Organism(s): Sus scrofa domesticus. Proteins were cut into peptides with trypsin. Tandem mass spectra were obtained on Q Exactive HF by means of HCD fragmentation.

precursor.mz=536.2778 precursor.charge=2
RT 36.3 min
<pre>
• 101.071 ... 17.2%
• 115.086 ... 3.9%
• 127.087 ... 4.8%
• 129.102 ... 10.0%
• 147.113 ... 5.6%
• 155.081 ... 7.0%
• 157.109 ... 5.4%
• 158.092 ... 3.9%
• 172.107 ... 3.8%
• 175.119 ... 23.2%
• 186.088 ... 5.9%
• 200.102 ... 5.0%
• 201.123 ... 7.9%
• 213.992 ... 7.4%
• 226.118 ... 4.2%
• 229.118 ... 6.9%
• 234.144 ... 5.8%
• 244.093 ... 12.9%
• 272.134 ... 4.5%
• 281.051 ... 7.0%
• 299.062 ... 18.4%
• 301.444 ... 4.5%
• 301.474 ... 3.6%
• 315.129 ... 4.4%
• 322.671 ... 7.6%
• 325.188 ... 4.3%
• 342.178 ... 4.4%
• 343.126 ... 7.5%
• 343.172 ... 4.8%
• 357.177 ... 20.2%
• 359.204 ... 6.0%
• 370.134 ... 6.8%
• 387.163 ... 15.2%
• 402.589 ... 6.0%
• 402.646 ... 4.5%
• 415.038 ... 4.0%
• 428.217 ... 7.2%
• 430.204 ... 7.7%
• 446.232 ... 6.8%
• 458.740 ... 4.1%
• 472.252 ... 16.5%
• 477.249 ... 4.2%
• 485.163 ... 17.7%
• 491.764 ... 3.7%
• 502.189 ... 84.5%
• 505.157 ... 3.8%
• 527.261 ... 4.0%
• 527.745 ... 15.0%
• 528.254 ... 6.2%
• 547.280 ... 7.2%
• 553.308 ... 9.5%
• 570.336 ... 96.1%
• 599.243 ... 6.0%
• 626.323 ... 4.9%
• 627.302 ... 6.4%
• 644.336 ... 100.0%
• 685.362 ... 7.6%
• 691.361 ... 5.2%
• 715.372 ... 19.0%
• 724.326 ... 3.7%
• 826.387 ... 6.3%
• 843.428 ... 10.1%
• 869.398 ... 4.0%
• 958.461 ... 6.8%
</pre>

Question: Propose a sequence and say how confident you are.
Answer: LDQAPTSPSR, 90%

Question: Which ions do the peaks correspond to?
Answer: 175.119 = y1 +R; 359.204 = y3 +PS; 446.232 = y4 +S; 547.280 = y5 +T; 644.336 = y6 +P; 322.671 = y6 2+; 715.372 = y7 +A; 843.428 = y8 +Q; 958.461 = y9 +D; 229.118 = b2 +LD; 357.177 = b3 +Q; 428.217 = b4 +A; 626.323 = b6 +PT; 157.109 = y1-H2O; 158.092 = y1-NH3; 342.178 = y3-NH3; 627.302 = y6-NH3; 201.123 = a2; 527.261 = prec-H2O 2+; 315.129 = int DQA; 101.071 = Imm-Q

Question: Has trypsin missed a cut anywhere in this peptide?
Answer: None present.